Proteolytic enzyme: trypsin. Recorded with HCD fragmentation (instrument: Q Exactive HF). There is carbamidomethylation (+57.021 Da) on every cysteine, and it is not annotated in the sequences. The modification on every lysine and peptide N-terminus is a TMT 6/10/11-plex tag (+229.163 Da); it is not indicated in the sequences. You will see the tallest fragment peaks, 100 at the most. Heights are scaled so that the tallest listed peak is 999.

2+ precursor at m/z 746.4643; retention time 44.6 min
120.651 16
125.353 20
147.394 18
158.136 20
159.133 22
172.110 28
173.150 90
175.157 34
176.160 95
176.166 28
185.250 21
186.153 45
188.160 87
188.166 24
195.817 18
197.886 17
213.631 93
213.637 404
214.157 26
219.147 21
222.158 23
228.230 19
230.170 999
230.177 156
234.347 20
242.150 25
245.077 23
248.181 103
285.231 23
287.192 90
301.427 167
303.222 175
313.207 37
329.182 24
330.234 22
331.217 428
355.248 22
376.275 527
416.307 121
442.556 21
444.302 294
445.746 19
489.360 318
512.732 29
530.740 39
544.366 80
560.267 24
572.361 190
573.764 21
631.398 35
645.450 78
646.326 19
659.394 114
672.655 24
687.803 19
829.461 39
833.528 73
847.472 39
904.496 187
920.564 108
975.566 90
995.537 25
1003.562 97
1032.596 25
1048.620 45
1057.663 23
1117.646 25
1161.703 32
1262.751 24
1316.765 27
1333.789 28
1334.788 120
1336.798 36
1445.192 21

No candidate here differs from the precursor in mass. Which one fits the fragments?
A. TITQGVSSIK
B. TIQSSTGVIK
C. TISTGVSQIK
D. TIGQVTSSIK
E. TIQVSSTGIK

B.

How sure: 0.99
Labelled peaks: [(230.170, "intact tag"), (242.150, "internal-IQ"), (303.222, "a1"), (329.182, "internal-IQS"), (331.217, "b1"), (376.275, "y1"), (416.307, "a2"), (444.302, "b2"), (489.360, "y2"), (544.366, "a3"), (572.361, "b3"), (631.398, "a4"), (645.450, "y4"), (659.394, "b4"), (829.461, "b6-H2O"), (833.528, "y6"), (847.472, "b6"), (904.496, "b7"), (920.564, "y7"), (975.566, "a8"), (1003.562, "b8"), (1048.620, "y8"), (1161.703, "y9")]